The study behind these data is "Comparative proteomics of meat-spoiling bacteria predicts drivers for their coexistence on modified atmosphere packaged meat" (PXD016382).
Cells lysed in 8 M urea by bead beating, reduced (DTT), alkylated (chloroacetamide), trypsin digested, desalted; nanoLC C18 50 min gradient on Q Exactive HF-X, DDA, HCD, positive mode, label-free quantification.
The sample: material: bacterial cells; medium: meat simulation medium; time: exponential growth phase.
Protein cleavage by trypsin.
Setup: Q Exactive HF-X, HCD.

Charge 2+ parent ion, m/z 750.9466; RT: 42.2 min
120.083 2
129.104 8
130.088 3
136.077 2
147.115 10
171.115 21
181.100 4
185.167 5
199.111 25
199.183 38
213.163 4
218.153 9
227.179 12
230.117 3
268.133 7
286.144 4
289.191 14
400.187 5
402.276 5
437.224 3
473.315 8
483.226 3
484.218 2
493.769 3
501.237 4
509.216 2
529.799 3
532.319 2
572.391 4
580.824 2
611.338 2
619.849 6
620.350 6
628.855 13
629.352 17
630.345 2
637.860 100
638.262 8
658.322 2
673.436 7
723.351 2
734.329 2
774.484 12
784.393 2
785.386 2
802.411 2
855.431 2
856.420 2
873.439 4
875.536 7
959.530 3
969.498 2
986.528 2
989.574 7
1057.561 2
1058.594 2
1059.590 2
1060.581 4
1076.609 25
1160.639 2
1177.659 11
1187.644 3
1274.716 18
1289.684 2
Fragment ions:
147.12,y1
218.15,y2
289.19,y3
402.28,y4
473.32,y5
673.44,y7
774.48,y8
875.54,y9
989.57,y10
1076.61,y11
1177.66,y12
1274.72,y13
637.86,y13²⁺
227.18,b2
129.10,y1-H2O
130.09,y1-NH3
1058.59,y11-H2O
1059.59,y11-NH3
529.80,y11-H2O²⁺
1160.64,y12-NH3
580.82,y12-NH3²⁺
628.86,y13-H2O²⁺
629.35,y13-NH3²⁺
199.18,a2
171.12,internal VA
181.10,internal PT-H2O
199.11,internal PT
268.13,internal PTS-H2O
286.14,internal PTS
400.19,internal PTSN
501.24,internal PTSNT
Sequence: LIPTSNTTTVAIAAK [99%]
Mods: none | Chemical formula: C66H117N17O22 | Monoisotopic mass: 1499.8559 Da | Error: +15.1 ppm | Intensity explained: 81% | Backbone bonds with an ion: 12 of 14 | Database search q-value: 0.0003 | Observed mass: 1499.879 Da | Order taken from the database: T9-V10